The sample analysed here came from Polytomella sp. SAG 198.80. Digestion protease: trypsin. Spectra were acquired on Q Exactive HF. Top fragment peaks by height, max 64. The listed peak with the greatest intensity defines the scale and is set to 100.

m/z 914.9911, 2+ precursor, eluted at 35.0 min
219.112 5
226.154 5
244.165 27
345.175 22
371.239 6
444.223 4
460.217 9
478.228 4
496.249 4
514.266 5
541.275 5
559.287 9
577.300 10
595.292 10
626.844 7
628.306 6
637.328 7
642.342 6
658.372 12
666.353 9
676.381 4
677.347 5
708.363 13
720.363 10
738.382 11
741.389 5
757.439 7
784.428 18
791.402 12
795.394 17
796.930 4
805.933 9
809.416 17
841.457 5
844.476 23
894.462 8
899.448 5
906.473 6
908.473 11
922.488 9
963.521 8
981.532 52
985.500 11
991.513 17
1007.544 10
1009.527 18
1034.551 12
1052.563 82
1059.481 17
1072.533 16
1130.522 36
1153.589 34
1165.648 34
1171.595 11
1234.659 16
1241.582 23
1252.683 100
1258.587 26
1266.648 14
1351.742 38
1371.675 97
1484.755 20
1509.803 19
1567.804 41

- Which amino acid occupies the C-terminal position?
  Lysine (K).

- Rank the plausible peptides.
  FATGTVSIAHSVAELTPK (prob. 0.99)

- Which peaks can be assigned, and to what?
  1252.68 = y12+, 1371.68 = b14+, 1052.56 = y10+, 981.53 = y9+, 1567.80 = b16-H2O+, 1351.74 = y13+, 1153.59 = b12-H2O+, 1165.65 = y11+, 244.17 = y2+, 844.48 = y8+, 345.18 = int(GTVS), 1484.76 = b15+, 1509.80 = y15+, 1072.53 = b11+, 1234.66 = y12-H2O+, 1034.55 = y10-H2O+, 658.37 = y6+, 985.50 = b10+, 1171.60 = b12+, 577.30 = b6+, 460.22 = b5-H2O+, 805.93 = y16++, 559.29 = b6-H2O+, 963.52 = y9-H2O+, 626.84 = y12++, 757.44 = y7+, 906.47 = prec-NH3++, 677.35 = b14-H2O++, 219.11 = b2+, 841.46 = y17++, 226.15 = y2-H2O+, 796.93 = y16-H2O++, 676.38 = y13++, 478.23 = b5+

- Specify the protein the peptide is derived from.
  Phosphoglycerate kinase (A6XGS1, Polytomella parva), residues 84 to 101.